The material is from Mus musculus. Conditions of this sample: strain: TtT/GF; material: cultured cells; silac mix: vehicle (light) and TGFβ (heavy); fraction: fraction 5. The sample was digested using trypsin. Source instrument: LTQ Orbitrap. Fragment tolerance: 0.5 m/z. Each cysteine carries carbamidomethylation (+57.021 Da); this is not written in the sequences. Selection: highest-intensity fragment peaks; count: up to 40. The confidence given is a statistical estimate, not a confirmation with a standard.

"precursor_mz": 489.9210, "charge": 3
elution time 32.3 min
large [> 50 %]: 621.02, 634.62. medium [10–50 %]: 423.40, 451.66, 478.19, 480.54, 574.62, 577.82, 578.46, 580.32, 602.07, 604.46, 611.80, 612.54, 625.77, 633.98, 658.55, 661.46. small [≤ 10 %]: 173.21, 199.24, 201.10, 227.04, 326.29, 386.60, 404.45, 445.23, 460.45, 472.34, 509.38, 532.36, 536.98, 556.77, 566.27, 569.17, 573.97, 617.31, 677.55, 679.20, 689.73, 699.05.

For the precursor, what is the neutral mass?
From (m/z − 1.00728) × 3 we get 1466.741 Da.

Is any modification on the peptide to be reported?
Yes, as follows: a heavy SILAC label on K12.

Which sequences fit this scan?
{"AEIHDLQEEHIK[Label:13C(6)]": 0.99}

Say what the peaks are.
173.21 [a2]; 201.10 [b2]; 404.45 [b7^2]; 423.40 [y10^3 or a4]; 509.38 [y8^2]; 532.36 [y4]; 566.27 [b5]; 577.82 [y9^2]; 602.07 [b10^2]; 634.62 [y10^2]; 658.55 [b11^2]; 661.46 [y5]; 699.05 [y11^2]